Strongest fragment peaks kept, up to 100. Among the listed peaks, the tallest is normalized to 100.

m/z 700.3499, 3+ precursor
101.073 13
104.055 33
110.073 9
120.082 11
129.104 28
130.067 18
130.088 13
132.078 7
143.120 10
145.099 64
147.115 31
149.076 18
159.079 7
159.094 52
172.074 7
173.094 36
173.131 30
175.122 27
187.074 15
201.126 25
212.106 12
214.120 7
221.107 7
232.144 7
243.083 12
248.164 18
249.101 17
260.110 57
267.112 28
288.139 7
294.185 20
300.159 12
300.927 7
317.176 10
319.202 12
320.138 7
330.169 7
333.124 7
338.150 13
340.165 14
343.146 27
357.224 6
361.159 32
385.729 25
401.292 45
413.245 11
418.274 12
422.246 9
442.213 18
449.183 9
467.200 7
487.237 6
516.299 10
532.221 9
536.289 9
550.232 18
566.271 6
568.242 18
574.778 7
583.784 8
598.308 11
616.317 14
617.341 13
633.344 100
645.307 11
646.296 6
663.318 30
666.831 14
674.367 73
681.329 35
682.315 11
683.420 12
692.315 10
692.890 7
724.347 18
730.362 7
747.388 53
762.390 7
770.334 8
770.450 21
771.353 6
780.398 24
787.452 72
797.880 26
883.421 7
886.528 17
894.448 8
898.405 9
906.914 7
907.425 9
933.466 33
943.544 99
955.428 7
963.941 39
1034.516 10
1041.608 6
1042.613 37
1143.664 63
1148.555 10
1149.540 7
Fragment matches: 101.07 (immonium Q), 110.07 (immonium H), 120.08 (immonium F), 129.10 (y1-H2O), 130.09 (y1-NH3), 147.12 (y1), 159.09 (immonium W), 249.10 (b2-H2O), 267.11 (b2), 294.19 (y2), 317.18 (y5(2+)), 320.14 (b3-H2O), 338.15 (b3), 340.17 (internal PNQ), 422.25 (y3), 449.18 (b4-H2O), 487.24 (internal PNQF), 536.29 (y4), 550.23 (b5-H2O), 566.27 (y9-NH3(2+)), 568.24 (b5), 583.78 (b11(2+)), 616.32 (y5-NH3), 633.34 (y5), 663.32 (b6-H2O), 681.33 (b6), 730.36 (y6-NH3), 747.39 (y6), 762.39 (b7-H2O), 780.40 (b7), 894.45 (b8), 933.47 (y7), 1034.52 (y8), 1148.56 (y9), 1149.54 (b11-NH3)
Proposed sequence: EHAETIVNGNTWNPNQFK (90%)
PTMs: none | Elemental formula: C92H135N27O30 | Theoretical neutral mass: 2097.9868 Da | Share of listed intensity explained: 35% | Bond coverage: 15 of 17 | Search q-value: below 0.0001 | Precursor neutral mass: 2098.028 Da | Order not fixed by the main ion series: E1-H2, E4-T5

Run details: Sample details: material: bacterial cells; medium: meat simulation medium; time: exponential growth phase. Protease: trypsin. MS instrument: Q Exactive HF-X | fragmentation: HCD.